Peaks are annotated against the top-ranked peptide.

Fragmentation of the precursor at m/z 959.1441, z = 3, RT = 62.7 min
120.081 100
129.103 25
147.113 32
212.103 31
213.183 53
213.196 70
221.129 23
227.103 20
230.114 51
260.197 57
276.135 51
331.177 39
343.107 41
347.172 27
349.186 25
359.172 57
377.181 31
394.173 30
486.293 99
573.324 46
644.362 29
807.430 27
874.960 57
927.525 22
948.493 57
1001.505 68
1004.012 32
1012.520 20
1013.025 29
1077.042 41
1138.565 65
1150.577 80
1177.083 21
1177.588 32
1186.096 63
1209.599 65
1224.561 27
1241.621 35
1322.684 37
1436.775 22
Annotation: 147.113 is y1+, 260.197 is y2+, 486.293 is y4+, 573.324 is y5+, 644.362 is y6+, 807.430 is y7+, 1001.505 is y9+, 1138.565 is y10+, 1209.599 is y11+, 1322.684 is y12+, 874.960 is y16++, 948.493 is y17++, 1012.520 is y18++, 1077.042 is y19++, 1150.577 is y20++, 1186.096 is y21++, 230.114 is b3+, 377.181 is b4+, 129.103 is y1-H2O+, 1004.012 is y18-NH3++, 1177.083 is y21-H2O++, 1177.588 is y21-NH3++, 1241.621 is y22-NH3++, 212.103 is b3-H2O+, 359.172 is b4-H2O+, 349.186 is a4+, 227.103 is int. PE, 276.135 is int. FQ, 347.172 is int. FQA, 120.081 is immonium F, 1013.025 is y18++ isotope
Assignment: AGTFQAFEQFGQQLLAHGHYASPEIK - 99%
Precursor mass error: +0.5 ppm
Cleavages seen: 18 of 25
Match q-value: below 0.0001
Precursor neutral mass: 2874.410 Da
Residues whose order the peaks leave open: A1-T3, G11-L14, G18-H19, P23-E24

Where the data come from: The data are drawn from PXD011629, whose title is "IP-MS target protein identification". Sample details: material: SDS-PAGE gel band of immunoprecipitate; treatment: immunoprecipitation with monoclonal antibody; extract: antibody pull-down, in-gel digest. The digestion used trypsin. Fragmentation: HCD.